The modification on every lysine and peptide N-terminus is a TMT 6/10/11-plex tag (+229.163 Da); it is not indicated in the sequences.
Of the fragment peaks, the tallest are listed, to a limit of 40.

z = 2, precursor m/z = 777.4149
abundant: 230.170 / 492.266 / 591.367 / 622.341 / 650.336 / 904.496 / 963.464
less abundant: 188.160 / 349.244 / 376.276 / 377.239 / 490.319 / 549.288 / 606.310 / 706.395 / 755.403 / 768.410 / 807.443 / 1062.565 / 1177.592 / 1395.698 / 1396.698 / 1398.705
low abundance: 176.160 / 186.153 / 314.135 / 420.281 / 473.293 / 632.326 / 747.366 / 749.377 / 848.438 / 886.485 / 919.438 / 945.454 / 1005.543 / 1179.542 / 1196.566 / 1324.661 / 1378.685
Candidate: FDGTPTDTNK (prob. 0.99)
Mods: only the fixed ones
Formula: C62[13C]8H110N14[15N]2O23
Calculated mass: 1552.8139 Da
Error: +0.9 ppm
Intensity explained: 84%
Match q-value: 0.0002
Matched peaks: 376.276 (y1), 490.319 (y2), 591.367 (y3), 706.395 (y4), 807.443 (y5), 904.496 (y6), 1005.543 (y7), 1062.565 (y8), 1177.592 (y9), 377.239 (b1), 492.266 (b2), 549.288 (b3), 650.336 (b4), 848.438 (b6), 963.464 (b7), 473.293 (y2-NH3), 886.485 (y6-H2O), 632.326 (b4-H2O), 945.454 (b7-H2O), 349.244 (a1), 622.341 (a4), 768.410 (precursor-H2O²⁺), 314.135 (PTD internal), 230.170 (tag ion)

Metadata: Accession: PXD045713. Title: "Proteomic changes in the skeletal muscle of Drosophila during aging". The sample was prepared from Drosophila melanogaster. Sample conditions: run type: fraction series; strain: w1118; material: thorax (skeletal muscle), male; mixed conditions: age 1 week and 8 weeks; fraction: 13. Digestion enzyme: trypsin. For these measurements the instrument was Orbitrap Fusion and fragmentation was done by HCD.